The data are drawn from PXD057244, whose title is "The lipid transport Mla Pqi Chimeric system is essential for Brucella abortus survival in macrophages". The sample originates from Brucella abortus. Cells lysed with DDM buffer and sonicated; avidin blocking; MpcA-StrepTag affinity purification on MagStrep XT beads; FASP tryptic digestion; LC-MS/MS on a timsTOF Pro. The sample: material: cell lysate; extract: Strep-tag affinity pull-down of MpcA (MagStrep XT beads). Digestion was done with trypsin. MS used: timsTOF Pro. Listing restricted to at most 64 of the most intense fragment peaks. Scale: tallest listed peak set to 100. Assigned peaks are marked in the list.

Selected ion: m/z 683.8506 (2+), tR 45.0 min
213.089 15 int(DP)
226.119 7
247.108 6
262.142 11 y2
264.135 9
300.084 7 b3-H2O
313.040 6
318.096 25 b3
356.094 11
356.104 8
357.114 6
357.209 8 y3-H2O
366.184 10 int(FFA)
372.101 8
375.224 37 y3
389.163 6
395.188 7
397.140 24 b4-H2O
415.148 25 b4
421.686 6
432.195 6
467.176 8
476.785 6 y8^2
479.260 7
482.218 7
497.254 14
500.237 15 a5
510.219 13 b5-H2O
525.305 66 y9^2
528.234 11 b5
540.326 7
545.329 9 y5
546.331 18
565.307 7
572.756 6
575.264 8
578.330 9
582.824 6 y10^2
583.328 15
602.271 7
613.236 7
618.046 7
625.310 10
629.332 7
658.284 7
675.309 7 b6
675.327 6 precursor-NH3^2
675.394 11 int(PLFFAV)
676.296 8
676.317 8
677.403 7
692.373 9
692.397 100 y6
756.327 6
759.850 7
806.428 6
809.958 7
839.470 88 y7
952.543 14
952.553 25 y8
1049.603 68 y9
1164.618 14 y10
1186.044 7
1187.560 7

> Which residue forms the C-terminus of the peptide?
Lysine, written K.

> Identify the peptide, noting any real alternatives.
  SDDPLFFAVIDK (prob. 99%)

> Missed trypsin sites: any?
No, none.